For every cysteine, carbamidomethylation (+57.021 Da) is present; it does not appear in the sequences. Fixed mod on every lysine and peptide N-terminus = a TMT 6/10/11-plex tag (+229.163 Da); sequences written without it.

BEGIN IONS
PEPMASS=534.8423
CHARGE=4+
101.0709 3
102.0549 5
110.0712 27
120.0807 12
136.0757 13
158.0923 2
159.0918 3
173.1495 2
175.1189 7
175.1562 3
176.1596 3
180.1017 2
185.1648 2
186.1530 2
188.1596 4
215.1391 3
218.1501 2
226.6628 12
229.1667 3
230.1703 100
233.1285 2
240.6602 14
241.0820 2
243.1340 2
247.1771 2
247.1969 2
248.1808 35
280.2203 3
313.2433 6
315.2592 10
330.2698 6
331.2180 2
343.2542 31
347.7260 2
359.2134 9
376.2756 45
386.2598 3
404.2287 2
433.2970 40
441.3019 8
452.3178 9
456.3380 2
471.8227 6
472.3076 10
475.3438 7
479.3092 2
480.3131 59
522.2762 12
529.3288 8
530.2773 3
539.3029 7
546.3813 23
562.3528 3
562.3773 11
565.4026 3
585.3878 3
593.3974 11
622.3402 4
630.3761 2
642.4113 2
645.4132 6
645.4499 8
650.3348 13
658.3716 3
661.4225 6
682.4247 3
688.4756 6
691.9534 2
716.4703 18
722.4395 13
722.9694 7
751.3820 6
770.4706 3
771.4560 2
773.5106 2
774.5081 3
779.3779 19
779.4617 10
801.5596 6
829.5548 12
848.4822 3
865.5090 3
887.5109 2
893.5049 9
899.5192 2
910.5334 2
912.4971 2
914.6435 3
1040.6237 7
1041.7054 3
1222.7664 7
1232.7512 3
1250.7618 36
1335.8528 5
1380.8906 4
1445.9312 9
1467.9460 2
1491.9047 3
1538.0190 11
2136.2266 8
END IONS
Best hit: LHLEGNKLQVLGK
Reliability: 0.99
Modified residues: only the fixed ones; Chemical formula: C89[13C]12H173N22[15N]3O24; Theoretical neutral mass: 2135.3399 Da; Precursor error: +0.1 ppm; Matched intensity: 57%; Cleavages seen: 12 of 12; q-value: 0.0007; Protein match: Leucine-rich alpha-2-glycoprotein (LRG1, P02750); Taxon: Homo sapiens
Peak labels: whole tag = 230.1703, b2 = 480.3131, y1 = 376.2756, y2 = 433.2970, b7 = 1250.7618, b1 = 343.2542, immonium H = 110.0712, y3 = 546.3813, b2^2+ = 240.6602, b4 = 722.4395, b3 = 593.3974, b5 = 779.4617, a1 = 315.2592, y9^3+ = 472.3076, b6 = 893.5049, a2 = 452.3178, y4 = 645.4499, internal GNK = 529.3288, a7 = 1222.7664, immonium E = 102.0549, a6 = 865.5090, a3 = 565.4026, b9 = 1491.9047, immonium Q = 101.0709, b7-H2O = 1232.7512, internal EGNK = 658.3716, b8^2+ = 682.4247, internal NKL = 585.3878, internal LE-CO = 215.1391, internal LE = 243.1340, internal GNKL = 642.4113, y5 = 773.5106

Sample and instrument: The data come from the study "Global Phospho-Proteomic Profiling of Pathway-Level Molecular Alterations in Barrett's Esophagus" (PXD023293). The biological source of the sample is Homo sapiens. Sample conditions: material: esophageal biopsy; multiplexed: Barrett's esophagus, paired adjacent normal and non-Barrett's control biopsies. Protein digestion was performed with trypsin. The mass spectrometer was Q Exactive HF-X. These are deconvoluted peaks, so an ion of higher charge, the precursor included, can appear at its 1+ m/z.